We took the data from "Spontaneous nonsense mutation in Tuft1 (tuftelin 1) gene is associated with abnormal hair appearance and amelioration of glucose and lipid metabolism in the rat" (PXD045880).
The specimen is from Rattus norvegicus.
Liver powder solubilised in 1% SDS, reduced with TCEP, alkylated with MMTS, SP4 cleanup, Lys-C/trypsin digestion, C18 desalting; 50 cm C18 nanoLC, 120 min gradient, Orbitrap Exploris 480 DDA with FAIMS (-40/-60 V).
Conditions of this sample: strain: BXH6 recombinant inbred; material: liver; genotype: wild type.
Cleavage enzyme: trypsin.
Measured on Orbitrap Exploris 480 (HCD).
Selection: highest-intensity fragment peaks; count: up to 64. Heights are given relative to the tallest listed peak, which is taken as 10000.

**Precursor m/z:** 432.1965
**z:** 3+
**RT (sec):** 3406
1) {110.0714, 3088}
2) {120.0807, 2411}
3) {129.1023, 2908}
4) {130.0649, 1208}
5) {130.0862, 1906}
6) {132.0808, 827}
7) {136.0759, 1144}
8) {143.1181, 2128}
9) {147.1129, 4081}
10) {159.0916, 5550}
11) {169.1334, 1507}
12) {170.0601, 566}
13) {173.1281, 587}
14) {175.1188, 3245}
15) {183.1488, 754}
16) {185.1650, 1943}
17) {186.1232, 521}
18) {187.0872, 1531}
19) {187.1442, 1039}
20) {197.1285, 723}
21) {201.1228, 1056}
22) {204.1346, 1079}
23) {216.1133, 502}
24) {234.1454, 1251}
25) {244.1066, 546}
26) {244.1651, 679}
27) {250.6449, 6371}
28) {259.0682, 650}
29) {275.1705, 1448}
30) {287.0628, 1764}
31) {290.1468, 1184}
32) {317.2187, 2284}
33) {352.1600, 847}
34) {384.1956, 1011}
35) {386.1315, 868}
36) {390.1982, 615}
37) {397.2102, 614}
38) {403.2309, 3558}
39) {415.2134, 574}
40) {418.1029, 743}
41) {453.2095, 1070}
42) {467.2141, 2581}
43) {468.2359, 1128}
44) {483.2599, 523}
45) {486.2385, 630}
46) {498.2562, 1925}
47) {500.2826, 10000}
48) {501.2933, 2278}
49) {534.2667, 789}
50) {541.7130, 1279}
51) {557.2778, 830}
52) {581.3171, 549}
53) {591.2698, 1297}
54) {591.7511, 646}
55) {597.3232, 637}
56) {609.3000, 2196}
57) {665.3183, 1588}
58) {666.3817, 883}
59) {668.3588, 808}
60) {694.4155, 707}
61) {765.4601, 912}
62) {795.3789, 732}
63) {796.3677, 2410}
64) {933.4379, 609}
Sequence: IVC(mmts)HMFQDAGK
Estimated confidence: very strong
Also possible: nothing close
Mods: methylthio (MMTS) blocking on C3 | Molecular formula: C55H87N15O15S3 | Share of listed intensity explained: 31% | From protein: Receptor (chemosensory) transporter protein 4 (Rtp4, A0ABK0KWB4) | Species: Rattus norvegicus | Observed mass: 1293.568 Da
Peaks accounted for: 147.1129 = y1 | 110.0714 = imm H | 129.1023 = y1-H2O | 467.2141 = y8 2+ | 120.0807 = imm F | 796.3677 = y7 | 185.1650 = a2 | 130.0862 = y1-NH3 | 665.3183 = y6 | 187.0872 = y4-NH3 2+ | 275.1705 = y3 | 541.7130 = y9 2+ | 204.1346 = y2 | 386.1315 = internal-VC(mmts)H | 418.1029 = internal-C(mmts)HM | 390.1982 = y4 | 933.4379 = y8 | 186.1232 = y2-H2O
Probable second peptide in the scan: VDHTVGWPLDR, 3+, precursor 432.22. Ions: 175.1188 = y1 | 290.1468 = y2 | 352.1600 = b3 | 403.2309 = y3 | 453.2095 = b4 | 500.2826 = y4 | 609.3000 = b6 | 795.3789 = b7